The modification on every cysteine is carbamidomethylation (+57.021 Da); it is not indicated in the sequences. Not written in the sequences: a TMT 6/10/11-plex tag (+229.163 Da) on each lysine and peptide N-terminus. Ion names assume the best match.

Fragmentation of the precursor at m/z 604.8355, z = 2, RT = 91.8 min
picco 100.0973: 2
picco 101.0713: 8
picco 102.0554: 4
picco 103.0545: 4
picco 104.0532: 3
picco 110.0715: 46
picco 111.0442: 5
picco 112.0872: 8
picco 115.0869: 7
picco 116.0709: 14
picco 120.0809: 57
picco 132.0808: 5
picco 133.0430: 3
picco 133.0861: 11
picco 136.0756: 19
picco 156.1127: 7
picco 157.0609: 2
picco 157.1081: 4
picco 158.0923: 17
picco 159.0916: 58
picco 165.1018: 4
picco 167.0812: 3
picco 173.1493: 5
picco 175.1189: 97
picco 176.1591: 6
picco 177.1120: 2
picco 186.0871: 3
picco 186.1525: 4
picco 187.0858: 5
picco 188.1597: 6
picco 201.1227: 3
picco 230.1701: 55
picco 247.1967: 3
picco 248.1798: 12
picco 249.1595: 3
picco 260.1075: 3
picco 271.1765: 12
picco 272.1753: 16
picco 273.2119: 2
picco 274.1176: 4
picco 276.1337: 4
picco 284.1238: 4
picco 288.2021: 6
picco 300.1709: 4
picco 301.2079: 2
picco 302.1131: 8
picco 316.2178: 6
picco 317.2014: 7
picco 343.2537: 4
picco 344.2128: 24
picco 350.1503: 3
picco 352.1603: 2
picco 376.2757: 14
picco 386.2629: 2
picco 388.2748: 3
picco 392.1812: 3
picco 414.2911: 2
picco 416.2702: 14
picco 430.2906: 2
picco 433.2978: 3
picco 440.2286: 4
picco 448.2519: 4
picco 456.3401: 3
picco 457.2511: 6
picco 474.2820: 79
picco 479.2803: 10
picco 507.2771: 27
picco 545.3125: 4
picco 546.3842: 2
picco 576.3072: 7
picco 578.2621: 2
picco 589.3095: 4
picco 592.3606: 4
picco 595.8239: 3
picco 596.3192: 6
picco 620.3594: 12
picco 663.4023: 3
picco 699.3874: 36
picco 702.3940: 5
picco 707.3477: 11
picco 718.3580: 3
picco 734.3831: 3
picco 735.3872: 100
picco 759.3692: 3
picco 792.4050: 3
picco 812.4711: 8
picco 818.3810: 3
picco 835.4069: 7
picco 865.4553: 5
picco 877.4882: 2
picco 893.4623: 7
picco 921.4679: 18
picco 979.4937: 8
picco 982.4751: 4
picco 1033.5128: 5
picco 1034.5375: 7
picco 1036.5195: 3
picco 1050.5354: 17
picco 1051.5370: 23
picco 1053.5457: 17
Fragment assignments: 735.3872 b4, 175.1189 y1, 474.2820 y3, 159.0916 imm W, 230.1701 whole tag, 507.2771 b2, 344.2128 b1, 136.0756 imm Y, 921.4679 b5, 158.0923 y1-NH3, 272.1753 int(WI-CO), 620.3594 b3, 271.1765 y2-NH3, 479.2803 a2, 112.0872 imm R-NH3, 302.1131 int(DW), 596.3192 parent-NH3^2+, 316.2178 a1, 288.2021 y2, 457.2511 y3-NH3, 865.4553 y6, 702.3940 y5, 274.1176 int(DW-CO), 592.3606 a3, 300.1709 int(WI), 157.1081 y1-H2O, 589.3095 y4, 718.3580 b4-NH3, 392.1812 int(YID), 595.8239 parent-H2O^2+, 578.2621 int(YIDW)
Sequences that fit: {"NYIDWIR": "high"}
Chemical formula: C54[13C]4H86N13[15N]O14; Explained intensity: 55%; Order not shown by the fragments: none

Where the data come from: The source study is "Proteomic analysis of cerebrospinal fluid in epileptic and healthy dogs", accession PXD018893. Species: Canis lupus familiaris. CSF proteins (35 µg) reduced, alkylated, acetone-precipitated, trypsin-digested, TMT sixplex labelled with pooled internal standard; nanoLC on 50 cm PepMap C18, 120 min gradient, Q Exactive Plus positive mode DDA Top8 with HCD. The sample: material: cerebrospinal fluid. Protease used: trypsin. The mass spectrometer was Q Exactive Plus.